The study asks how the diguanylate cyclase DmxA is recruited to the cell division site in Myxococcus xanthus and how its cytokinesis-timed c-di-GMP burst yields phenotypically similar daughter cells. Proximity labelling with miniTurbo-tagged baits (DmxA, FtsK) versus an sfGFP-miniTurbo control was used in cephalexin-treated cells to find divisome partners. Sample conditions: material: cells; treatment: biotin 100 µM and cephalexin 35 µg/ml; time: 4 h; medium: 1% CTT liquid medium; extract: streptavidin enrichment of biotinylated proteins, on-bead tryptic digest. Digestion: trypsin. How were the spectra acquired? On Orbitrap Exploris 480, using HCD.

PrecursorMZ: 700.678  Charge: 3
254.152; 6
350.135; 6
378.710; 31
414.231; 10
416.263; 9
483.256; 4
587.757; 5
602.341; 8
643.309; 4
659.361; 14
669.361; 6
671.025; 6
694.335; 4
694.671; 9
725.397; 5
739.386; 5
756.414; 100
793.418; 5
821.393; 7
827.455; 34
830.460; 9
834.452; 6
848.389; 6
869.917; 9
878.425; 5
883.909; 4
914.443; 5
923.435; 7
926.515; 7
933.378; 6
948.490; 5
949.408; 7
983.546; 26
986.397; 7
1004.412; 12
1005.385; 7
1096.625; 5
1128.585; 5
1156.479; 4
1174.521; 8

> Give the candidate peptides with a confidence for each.
FSDYADSFALGVAPGWAVAR
Match confidence: confident

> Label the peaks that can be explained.
b3+ at 350.135; y7++ at 378.710; y8++ at 414.231; y4+ at 416.263; y5+ at 602.341; y6+ at 659.361; p-H2O+++ at 694.671; y7-NH3+ at 739.386; y7+ at 756.414; y8+ at 827.455; y9+ at 926.515; b8+ at 933.378; y10+ at 983.546; b9-H2O+ at 986.397; b9+ at 1004.412; y11+ at 1096.625; b11-H2O+ at 1156.479; b11+ at 1174.521

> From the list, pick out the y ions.
y4, y5, y6, y7, y8, y9, y10 and y11.

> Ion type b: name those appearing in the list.
b3, b8, b9 and b11.